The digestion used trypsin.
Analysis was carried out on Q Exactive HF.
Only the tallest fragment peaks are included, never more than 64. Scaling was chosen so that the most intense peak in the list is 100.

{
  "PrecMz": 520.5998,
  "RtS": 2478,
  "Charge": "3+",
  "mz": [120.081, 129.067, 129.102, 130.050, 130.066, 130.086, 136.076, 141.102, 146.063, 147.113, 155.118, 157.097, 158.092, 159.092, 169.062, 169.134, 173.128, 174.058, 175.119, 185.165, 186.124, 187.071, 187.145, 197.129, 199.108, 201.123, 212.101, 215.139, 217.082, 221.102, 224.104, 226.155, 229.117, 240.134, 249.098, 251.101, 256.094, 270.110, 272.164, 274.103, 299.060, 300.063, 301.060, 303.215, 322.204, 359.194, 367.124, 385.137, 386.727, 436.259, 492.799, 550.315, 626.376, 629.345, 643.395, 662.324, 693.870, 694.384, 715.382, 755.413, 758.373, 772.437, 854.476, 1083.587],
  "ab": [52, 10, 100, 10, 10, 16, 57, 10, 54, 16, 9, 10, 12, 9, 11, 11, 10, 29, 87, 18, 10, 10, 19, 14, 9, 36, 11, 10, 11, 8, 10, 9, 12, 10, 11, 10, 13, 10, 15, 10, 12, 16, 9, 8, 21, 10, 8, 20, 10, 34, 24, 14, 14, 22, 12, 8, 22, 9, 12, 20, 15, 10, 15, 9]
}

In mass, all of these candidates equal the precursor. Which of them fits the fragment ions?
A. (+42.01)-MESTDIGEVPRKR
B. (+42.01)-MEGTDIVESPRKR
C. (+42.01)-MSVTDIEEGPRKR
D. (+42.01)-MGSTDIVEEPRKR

Option B.

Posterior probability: 99%
Ions assigned:
y1: 175.119
a1: 146.063
y7++: 436.259
b1: 174.058
y8++: 492.799
y11++: 629.345
y12++: 693.870
y5++: 322.204
y6-NH3: 755.413
y7-NH3: 854.476
y9++: 550.315
y5-NH3: 626.376
int. GTD-H2O: 256.094
y5: 643.395
y1-NH3: 158.092
y6: 772.437
int. GTD: 274.103
y6++: 386.727
y2: 303.215